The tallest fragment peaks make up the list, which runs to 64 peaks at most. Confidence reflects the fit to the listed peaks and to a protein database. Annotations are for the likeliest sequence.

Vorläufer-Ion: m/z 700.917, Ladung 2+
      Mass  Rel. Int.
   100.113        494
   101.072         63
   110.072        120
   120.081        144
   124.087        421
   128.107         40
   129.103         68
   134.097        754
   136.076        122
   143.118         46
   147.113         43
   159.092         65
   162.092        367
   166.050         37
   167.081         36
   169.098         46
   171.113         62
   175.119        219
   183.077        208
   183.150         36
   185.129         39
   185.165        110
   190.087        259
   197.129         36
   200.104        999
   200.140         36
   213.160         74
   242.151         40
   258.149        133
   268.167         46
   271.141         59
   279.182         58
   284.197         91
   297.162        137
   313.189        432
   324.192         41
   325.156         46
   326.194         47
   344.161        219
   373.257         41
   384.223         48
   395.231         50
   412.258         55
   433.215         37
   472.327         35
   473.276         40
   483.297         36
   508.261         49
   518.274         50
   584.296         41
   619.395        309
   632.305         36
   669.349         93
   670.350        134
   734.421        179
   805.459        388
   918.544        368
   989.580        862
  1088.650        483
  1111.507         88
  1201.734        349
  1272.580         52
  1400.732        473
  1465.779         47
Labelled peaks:
mz,ion
175.119,y1
373.257,y3
472.327,y4
619.395,y5
734.421,y6
805.459,y7
918.544,y8
989.580,y9
1088.650,y10
1201.734,y11
200.104,b2
313.189,b3
412.258,b4
483.297,b5
183.077,b2-17
395.231,b4-17
143.118,VA-28 internal
171.113,VA internal
185.129,AL internal
185.165,LV-28 internal
213.160,LV internal
242.151,QL internal
284.197,LVA internal
101.072,Imm-Q
120.081,Imm-F
Sequence: AQLVALADFVVVR
Estimated confidence: 99%
Modified residues: none
Cleavages seen: 10 of 12
Organism: Streptomyces rimosus

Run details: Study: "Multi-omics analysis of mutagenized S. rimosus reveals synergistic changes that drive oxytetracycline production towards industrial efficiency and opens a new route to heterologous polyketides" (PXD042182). The specimen is from Streptomyces rimosus subsp. rimosus. Sample conditions: material: cells. Cleaved with trypsin. These spectra were measured on Q Exactive HF. Peaks come from MaxQuant's processed lists, in which most multiply charged fragments are given as 1+.